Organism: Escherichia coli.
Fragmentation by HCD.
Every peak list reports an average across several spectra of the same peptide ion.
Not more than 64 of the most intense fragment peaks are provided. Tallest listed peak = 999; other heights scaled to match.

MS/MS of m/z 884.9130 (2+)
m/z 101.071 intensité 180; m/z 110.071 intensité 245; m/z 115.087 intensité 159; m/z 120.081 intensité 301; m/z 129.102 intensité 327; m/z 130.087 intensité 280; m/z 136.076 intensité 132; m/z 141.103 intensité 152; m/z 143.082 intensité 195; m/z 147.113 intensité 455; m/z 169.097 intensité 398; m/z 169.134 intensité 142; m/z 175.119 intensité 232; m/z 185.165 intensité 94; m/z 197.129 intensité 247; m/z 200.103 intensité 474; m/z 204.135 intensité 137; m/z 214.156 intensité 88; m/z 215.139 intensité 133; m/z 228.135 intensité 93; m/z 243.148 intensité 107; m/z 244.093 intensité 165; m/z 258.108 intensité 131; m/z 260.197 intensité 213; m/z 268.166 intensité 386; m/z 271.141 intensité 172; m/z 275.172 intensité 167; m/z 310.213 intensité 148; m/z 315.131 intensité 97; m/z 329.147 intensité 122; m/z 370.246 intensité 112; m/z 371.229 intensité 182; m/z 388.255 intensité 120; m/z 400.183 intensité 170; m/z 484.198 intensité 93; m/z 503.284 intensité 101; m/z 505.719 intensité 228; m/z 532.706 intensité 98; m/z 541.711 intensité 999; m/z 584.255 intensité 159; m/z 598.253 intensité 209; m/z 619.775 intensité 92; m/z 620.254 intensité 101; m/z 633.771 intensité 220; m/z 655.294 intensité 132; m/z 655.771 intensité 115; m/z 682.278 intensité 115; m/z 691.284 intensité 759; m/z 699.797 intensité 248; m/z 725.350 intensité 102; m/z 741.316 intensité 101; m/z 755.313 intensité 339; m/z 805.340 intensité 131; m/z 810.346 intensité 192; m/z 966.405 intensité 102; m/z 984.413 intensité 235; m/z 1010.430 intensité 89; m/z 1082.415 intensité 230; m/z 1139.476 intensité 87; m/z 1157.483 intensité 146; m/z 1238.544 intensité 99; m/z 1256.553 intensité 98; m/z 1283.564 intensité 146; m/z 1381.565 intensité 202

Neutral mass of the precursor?
Computed: 1767.811 Da. Method: (m/z − 1.00728) × 2.

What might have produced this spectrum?
AAGAELVGMEDLADQIK with a potassium ion in place of a proton (+37.956 Da); the site is not settled
Match probability: 99%

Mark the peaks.
147.113 y(1)
260.197 y(2)
388.255 y(3)
503.284 y(4)
1157.483 y(10)
1256.553 y(11)
143.082 b(2)
200.103 b(3)
271.141 b(4)
400.183 b(5)
1082.415 b(11)
1381.565 b(14)
129.102 y(1)-H2O
130.087 y(1)-NH3
370.246 y(3)-H2O
371.229 y(3)-NH3
1139.476 y(10)-H2O
1238.544 y(11)-H2O
619.775 y(11)-H2O++
115.087 a(2)
243.148 a(4)
258.108 int. GAE
315.131 int. ADQ
329.147 int. AGAE
101.071 imm. Q

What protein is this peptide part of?
Large ribosomal subunit protein uL1 (rplA, P0A7L0), residues 89 to 105.

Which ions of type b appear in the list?
b2, b3, b4, b5, b11 and b14.

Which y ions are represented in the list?
y1, y2, y3, y4, y10 and y11.

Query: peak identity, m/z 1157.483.
m/z 1157.483 corresponds to y(10), i.e. the last 10 residues (GMEDLADQIK), charge 1+.